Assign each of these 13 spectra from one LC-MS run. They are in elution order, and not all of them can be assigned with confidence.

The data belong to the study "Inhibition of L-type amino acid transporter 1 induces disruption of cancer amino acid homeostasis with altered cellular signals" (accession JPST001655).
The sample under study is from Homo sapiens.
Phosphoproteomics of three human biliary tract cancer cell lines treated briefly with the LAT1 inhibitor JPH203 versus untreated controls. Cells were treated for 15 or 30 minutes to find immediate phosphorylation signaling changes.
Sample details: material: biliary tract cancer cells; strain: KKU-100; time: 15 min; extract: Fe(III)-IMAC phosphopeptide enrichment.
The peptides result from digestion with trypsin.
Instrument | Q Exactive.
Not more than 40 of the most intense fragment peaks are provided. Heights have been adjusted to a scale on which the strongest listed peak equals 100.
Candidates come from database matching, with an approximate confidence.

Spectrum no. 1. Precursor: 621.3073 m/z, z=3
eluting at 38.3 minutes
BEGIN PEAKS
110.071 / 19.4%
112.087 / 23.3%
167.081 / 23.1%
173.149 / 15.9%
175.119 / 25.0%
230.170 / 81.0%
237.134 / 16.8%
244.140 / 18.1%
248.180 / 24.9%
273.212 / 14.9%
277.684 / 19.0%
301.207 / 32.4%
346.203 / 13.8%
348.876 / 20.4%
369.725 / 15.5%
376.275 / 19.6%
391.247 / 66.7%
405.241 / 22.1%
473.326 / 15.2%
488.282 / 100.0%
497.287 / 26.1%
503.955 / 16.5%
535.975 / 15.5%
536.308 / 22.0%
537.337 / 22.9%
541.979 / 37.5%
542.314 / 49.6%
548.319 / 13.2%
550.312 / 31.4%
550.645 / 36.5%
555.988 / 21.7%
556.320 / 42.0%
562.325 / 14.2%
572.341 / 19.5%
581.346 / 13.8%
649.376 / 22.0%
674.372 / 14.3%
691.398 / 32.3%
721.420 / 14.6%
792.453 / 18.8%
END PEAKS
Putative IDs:
#1 [+229.1629]-APRPSAPS[+79.9663]PPPRS[+79.9663]R - 99%
Intensity explained: 42%
Precursor neutral mass: 1860.900 Da
Fragment ions:
175.119,y1
301.207,b1
277.684,b3 2+
369.725,b5 2+
405.241,b6 2+
244.140,y2-H3PO4
691.398,y6-H3PO4
346.203,y6-H3PO4 2+
537.337,b3-NH3
721.420,b5-NH3
792.453,b6-NH3
488.282,b8-H3PO4 2+
273.212,a1
112.087,immonium R-NH3
230.170,whole tag

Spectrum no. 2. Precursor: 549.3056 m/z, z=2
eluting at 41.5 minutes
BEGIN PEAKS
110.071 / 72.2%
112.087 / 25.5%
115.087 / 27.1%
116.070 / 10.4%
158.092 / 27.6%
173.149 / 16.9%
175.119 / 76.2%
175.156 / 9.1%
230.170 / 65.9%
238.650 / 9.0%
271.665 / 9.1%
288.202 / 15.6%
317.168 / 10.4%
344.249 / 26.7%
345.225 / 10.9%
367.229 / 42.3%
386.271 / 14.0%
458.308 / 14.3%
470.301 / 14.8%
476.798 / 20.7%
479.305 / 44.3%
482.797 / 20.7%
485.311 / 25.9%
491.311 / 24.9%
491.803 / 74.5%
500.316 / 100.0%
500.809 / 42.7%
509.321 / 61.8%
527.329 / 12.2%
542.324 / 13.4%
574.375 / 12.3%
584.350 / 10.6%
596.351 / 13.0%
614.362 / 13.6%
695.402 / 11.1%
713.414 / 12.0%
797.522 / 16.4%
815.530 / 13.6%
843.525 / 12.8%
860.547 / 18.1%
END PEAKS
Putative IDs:
#1 [+229.1629]-RSS[+79.9663]IGLR - 95%
Intensity explained: 36%
Precursor neutral mass: 1096.597 Da
Fragment ions:
175.119,y1
288.202,y2
345.225,y3
458.308,y4
386.271,b1
158.092,y1-NH3
527.329,y5-H3PO4
614.362,y6-H3PO4
542.324,b3-H3PO4
500.316,parent-H3PO4 2+
112.087,immonium R-NH3
230.170,whole tag

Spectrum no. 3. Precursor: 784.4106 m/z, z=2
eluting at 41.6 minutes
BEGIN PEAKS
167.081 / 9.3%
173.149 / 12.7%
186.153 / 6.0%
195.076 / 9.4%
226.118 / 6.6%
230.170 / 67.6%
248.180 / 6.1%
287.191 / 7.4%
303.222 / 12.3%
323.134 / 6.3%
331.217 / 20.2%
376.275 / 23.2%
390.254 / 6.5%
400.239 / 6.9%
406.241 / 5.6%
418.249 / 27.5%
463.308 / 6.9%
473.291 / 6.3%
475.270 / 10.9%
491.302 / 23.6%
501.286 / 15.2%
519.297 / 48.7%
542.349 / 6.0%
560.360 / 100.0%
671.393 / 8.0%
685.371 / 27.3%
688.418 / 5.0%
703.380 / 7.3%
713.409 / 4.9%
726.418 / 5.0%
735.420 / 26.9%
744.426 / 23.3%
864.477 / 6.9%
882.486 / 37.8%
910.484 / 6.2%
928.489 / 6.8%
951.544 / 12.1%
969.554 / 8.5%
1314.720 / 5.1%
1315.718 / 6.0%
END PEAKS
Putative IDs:
#1 [+229.1629]-TSTPS[+79.9663]PQPSK[+229.1629] - 95%
#2 [+229.1629]-TST[+79.9663]PSPQPSK[+229.1629] - 5%
Intensity explained: 70%
Precursor neutral mass: 1566.807 Da
Fragment ions (top candidate):
376.275,y1
463.308,y2
560.360,y3
688.418,y4
331.217,b1
418.249,b2
519.297,b3
542.349,y3-H2O
671.393,y4-NH3
951.544,y7-H3PO4
400.239,b2-H2O
501.286,b3-H2O
685.371,b5-H3PO4
910.484,b7-H3PO4
303.222,a1
390.254,a2
491.302,a3
735.420,parent-H3PO4 2+
226.118,int(PQ)
230.170,whole tag

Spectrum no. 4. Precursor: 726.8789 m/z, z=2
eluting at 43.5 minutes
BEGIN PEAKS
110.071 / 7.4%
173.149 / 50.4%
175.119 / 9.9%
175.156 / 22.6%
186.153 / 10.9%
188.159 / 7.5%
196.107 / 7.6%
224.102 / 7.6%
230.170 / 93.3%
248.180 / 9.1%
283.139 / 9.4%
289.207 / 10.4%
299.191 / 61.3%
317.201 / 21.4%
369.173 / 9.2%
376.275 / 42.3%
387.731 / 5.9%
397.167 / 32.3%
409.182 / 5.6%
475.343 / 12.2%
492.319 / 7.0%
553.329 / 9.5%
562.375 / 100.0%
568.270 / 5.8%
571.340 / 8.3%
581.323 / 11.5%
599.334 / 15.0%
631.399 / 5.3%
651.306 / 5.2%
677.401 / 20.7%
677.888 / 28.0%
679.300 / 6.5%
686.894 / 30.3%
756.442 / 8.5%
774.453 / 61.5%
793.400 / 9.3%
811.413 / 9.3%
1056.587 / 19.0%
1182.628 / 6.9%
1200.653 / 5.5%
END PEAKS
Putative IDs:
#1 [+229.1629]-S[+79.9663]VT[+79.9663]LTSVK[+229.1629] - 55%
#2 [+229.1629]-S[+79.9663]VTLT[+79.9663]SVK[+229.1629] - 35%
Precursor neutral mass: 1451.743 Da
Fragment ions (top candidate):
376.275,y1
475.343,y2
562.375,y3
1056.587,y7
397.167,b1
793.400,b5-H3PO4
369.173,a1
677.888,parent-H3PO4 2+
230.170,whole tag

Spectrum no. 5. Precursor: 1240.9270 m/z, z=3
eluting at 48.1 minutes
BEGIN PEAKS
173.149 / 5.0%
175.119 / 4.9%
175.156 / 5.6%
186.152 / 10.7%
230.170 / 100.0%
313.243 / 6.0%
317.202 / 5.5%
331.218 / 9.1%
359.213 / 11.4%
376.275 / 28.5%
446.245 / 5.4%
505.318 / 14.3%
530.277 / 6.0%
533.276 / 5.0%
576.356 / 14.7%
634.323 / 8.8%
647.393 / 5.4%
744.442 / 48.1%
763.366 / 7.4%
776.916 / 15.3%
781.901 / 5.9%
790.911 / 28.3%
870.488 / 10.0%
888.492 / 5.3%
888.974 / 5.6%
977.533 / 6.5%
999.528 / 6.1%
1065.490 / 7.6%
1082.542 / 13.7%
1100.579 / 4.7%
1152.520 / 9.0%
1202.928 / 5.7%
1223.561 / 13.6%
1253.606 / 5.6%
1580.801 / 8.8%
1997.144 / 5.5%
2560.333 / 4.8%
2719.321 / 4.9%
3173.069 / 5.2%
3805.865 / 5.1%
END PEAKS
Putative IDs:
#1 [+229.1629]-ESSTESSQSAK[+229.1629]PVSGQDTSGNTEGS[+79.9663]PAAEK[+229.1629] - 85%
#2 [+229.1629]-ESSTESSQSAK[+229.1629]PVSGQDTSGNT[+79.9663]EGSPAAEK[+229.1629] - 10%
Intensity explained: 77%
Precursor neutral mass: 3719.759 Da
Fragment ions (top candidate):
376.275,y1
505.318,y2
576.356,y3
647.393,y4
744.442,y5
359.213,b1
446.245,b2
533.276,b3
634.323,b4
763.366,b5
1065.490,b8
1152.520,b9
1223.561,b10
790.911,b11 2+
888.974,b13 2+
1082.542,b17 2+
870.488,y7-H3PO4
999.528,y8-H3PO4
1100.579,y9-H3PO4
781.901,b11-H2O 2+
1253.606,b21-NH3 2+
331.218,a1
230.170,whole tag

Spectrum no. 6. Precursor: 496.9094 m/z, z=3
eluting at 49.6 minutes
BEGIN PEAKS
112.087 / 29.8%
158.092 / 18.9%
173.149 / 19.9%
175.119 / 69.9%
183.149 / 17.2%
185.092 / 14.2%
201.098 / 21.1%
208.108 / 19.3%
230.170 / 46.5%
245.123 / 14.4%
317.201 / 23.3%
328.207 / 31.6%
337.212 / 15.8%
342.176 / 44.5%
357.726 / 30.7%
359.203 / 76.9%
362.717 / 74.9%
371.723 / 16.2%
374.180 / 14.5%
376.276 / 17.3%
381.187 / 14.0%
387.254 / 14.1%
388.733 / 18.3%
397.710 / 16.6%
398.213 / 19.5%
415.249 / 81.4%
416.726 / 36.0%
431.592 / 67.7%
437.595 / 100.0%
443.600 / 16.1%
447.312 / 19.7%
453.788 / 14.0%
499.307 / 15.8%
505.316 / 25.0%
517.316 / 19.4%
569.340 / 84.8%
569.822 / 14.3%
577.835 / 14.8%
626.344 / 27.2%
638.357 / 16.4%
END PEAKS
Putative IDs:
#1 [+229.1629]-SLS[+79.9663]RS[+79.9663]PLPSR - 90%
#2 [+229.1629]-S[+79.9663]LSRS[+79.9663]PLPSR - 10%
Intensity explained: 38%
Precursor neutral mass: 1487.706 Da
Fragment ions (top candidate):
175.119,y1
359.203,y3
569.340,y5
317.201,b1
158.092,y1-NH3
245.123,y2-NH3
342.176,y3-NH3
638.357,y6-H3PO4
499.307,b3-H3PO4
328.207,b4-H3PO4 2+
112.087,immonium R-NH3
230.170,whole tag

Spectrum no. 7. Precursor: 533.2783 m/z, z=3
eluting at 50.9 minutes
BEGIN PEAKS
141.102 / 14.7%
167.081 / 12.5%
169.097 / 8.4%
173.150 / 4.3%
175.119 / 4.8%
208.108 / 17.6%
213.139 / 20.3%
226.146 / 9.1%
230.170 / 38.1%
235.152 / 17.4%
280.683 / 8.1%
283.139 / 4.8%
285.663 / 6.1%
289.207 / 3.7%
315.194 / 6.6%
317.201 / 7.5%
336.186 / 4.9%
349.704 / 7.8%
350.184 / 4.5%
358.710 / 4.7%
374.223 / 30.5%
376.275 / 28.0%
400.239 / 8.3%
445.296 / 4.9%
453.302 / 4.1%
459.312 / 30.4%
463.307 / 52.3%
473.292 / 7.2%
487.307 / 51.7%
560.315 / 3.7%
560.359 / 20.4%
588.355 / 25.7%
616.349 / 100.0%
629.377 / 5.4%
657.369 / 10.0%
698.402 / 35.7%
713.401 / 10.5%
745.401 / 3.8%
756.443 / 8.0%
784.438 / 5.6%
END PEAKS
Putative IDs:
#1 [+229.1629]-SGLEPASS[+79.9663]PSK[+229.1629] - 98%
Intensity explained: 71%
Precursor neutral mass: 1596.813 Da
Fragment ions:
376.275,y1
463.307,y2
560.359,y3
280.683,y3 2+
317.201,b1
374.223,b2
487.307,b3
616.349,b4
713.401,b5
784.438,b6
445.296,y2-H2O
629.377,y4-H3PO4
315.194,y4-H3PO4 2+
358.710,y5-H3PO4 2+
289.207,a1
459.312,a3
588.355,a4
756.443,a6
141.102,int(PA-CO)
169.097,int(PA)
230.170,whole tag

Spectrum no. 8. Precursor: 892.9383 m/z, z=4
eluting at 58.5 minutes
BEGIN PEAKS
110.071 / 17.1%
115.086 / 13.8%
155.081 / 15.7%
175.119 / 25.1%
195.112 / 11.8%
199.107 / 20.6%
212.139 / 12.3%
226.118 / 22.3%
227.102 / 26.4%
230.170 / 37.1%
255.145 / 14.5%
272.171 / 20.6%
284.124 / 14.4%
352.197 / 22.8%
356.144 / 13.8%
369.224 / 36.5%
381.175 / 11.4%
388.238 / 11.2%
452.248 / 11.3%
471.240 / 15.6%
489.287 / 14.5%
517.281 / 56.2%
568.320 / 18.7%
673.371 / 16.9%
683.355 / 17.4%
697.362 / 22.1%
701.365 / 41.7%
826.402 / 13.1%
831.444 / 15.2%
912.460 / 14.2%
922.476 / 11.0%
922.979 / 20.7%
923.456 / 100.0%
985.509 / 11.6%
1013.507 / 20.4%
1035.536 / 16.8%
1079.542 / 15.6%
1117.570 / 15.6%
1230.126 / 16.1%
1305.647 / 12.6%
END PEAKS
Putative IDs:
#1 [+229.1629]-GTEPSPGGTPQPSRPVS[+79.9663]PAGPPEGVPEEAQPPR - 65%
#2 [+229.1629]-GTEPSPGGTPQPS[+79.9663]RPVSPAGPPEGVPEEAQPPR - 20%
Precursor neutral mass: 3567.724 Da
Fragment ions (top candidate):
175.119,y1
272.171,y2
369.224,y3
568.320,y5
697.362,y6
826.402,y7
923.456,y8
1079.542,y10
1305.647,y12
388.238,b2
517.281,b3
701.365,b5
912.460,b8
1013.507,b9
255.145,y2-NH3
352.197,y3-NH3
683.355,b5-H2O
922.476,b17-H3PO4 2+
489.287,a3
673.371,a5
985.509,a9
155.081,int(PG)
195.112,int(PP)
199.107,int(TP)
226.118,int(PQ)
227.102,int(EP)
284.124,int(PEG)
356.144,int(PEE)
381.175,int(GPPE)
230.170,whole tag
922.979,b17-H3PO4 2+ M+1

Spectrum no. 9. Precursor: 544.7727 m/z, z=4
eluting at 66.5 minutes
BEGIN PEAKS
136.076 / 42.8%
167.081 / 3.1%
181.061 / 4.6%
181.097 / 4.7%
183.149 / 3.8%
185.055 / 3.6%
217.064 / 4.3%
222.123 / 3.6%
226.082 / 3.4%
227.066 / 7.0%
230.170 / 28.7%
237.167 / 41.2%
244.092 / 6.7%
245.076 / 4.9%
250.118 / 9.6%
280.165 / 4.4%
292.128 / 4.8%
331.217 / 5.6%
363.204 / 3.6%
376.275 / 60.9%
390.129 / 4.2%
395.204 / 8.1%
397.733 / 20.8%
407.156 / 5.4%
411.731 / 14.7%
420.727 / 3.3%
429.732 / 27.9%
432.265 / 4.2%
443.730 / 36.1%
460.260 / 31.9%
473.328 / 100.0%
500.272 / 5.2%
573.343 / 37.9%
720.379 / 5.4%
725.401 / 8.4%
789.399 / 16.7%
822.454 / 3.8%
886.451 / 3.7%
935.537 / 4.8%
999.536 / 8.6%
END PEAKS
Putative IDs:
#1 [+229.1629]-TEIM[+15.9949]S[+79.9663]PLYQDEAPK[+229.1629] - 99%
Intensity explained: 69%
Precursor neutral mass: 2175.062 Da
Fragment ions:
376.275,y1
473.328,y2
237.167,y2 2+
331.217,b1
460.260,b2
573.343,b3
720.379,b4
789.399,b5-H3PO4
886.451,b6-H3PO4
999.536,b7-H3PO4
432.265,a2
227.066,int(DE-H2O)
244.092,int(QD)
245.076,int(DE)
292.128,int(YQ)
407.156,int(YQD)
136.076,immonium Y
230.170,whole tag

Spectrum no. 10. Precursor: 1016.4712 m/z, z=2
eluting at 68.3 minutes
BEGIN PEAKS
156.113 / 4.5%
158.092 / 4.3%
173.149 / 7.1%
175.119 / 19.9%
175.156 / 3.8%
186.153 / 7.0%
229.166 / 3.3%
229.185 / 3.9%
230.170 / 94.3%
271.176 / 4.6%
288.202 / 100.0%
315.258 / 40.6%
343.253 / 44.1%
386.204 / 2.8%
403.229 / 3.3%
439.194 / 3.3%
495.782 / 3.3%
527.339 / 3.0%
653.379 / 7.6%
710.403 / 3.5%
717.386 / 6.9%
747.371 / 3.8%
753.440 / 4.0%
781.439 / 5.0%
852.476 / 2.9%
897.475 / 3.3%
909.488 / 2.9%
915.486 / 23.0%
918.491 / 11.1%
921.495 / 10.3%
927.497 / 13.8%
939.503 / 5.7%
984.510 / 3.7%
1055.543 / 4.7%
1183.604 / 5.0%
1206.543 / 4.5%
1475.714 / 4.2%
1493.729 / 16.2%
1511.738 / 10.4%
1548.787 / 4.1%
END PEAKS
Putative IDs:
#1 [+229.1629]-LPSGS[+79.9663]GAAS[+79.9663]PTGSAVDIR - 90%
Intensity explained: 76%
Precursor neutral mass: 2030.928 Da
Fragment ions:
175.119,y1
288.202,y2
403.229,y3
717.386,y7
915.486,y9
343.253,b1
527.339,b3
158.092,y1-NH3
271.176,y2-NH3
386.204,y3-NH3
897.475,y9-H2O
984.510,y10-H3PO4
1055.543,y11-H3PO4
1206.543,y12-H2O
1183.604,y13-H3PO4
653.379,b5-H3PO4
710.403,b6-H3PO4
781.439,b7-H3PO4
852.476,b8-H3PO4
315.258,a1
230.170,whole tag

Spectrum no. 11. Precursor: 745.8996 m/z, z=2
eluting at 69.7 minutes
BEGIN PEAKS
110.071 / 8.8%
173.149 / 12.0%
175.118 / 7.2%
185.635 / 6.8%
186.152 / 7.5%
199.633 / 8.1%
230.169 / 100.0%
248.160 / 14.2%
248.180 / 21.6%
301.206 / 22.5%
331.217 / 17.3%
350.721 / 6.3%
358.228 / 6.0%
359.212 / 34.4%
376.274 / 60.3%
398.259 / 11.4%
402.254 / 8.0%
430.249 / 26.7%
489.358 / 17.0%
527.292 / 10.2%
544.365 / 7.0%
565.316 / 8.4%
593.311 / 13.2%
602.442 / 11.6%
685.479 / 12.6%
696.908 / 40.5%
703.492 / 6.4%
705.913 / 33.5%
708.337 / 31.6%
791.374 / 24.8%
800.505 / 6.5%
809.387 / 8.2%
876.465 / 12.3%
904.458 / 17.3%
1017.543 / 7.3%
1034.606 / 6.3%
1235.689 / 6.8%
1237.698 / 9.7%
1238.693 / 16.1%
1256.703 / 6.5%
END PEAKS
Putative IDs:
#1 [+229.1629]-EAYDT[+79.9663]LIK[+229.1629] - 99%
Intensity explained: 64%
Precursor neutral mass: 1489.785 Da
Fragment ions:
376.274,y1
489.358,y2
602.442,y3
359.212,b1
430.249,b2
593.311,b3
708.337,b4
685.479,y4-H3PO4
800.505,y5-H3PO4
1034.606,y7-H3PO4
791.374,b5-H3PO4
904.458,b6-H3PO4
1017.543,b7-H3PO4
331.217,a1
402.254,a2
565.316,a3
696.908,parent-H3PO4 2+
230.169,whole tag

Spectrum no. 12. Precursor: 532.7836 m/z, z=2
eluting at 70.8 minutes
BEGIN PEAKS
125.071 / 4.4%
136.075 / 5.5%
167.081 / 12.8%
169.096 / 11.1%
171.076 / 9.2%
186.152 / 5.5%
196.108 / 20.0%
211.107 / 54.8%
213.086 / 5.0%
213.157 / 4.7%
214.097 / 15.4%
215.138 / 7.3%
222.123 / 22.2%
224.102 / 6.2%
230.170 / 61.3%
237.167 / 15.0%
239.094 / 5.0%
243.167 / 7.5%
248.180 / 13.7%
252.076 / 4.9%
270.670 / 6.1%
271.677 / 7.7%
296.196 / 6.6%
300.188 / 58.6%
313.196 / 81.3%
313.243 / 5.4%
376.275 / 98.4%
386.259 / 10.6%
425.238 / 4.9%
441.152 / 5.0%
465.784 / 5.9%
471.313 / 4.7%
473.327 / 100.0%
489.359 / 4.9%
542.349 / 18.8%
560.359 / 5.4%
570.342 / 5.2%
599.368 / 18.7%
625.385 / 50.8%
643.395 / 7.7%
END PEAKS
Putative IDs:
#1 [+42.0106]-PAT[+79.9663]PSLK[+229.1629] - 95%
Intensity explained: 27%
Precursor neutral mass: 1063.553 Da
Fragment ions:
376.275,y1
489.359,y2
211.107,b2
230.170,whole tag

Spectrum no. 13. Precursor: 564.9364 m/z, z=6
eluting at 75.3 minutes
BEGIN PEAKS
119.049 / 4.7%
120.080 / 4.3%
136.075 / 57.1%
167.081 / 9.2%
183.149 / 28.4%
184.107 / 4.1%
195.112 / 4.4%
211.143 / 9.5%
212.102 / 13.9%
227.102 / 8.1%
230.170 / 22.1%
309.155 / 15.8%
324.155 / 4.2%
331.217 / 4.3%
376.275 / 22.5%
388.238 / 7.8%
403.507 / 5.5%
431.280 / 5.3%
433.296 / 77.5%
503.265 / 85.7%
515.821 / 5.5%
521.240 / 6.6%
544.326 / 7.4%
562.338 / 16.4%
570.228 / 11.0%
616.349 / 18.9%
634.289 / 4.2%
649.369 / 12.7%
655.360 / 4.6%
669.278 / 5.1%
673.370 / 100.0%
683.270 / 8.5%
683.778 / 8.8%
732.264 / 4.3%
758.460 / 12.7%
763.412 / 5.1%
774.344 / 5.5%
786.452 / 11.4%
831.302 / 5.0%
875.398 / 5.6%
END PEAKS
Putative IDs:
#1 [+229.1629]-TGDLGIPPNPEDRS[+79.9663]PS[+79.9663]PEPIYNSEGK[+229.1629] - 70%
#2 [+229.1629]-TGDLGIPPNPEDRS[+79.9663]PSPEPIY[+79.9663]NSEGK[+229.1629] - 10%
#3 [+229.1629]-TGDLGIPPNPEDRSPS[+79.9663]PEPIY[+79.9663]NSEGK[+229.1629] - 10%
Precursor neutral mass: 3383.575 Da
Fragment ions (top candidate):
376.275,y1
433.296,y2
562.338,y3
649.369,y4
763.412,y5
331.217,b1
388.238,b2
503.265,b3
616.349,b4
673.370,b5
786.452,b6
544.326,y3-H2O
655.360,b5-H2O
758.460,a6
183.149,int(IP-CO)
184.107,int(PN-CO)
195.112,int(PP)
211.143,int(IP)
212.102,int(PN)
227.102,int(PE)
309.155,int(PPN)
324.155,int(PEP)
136.075,immonium Y
230.170,whole tag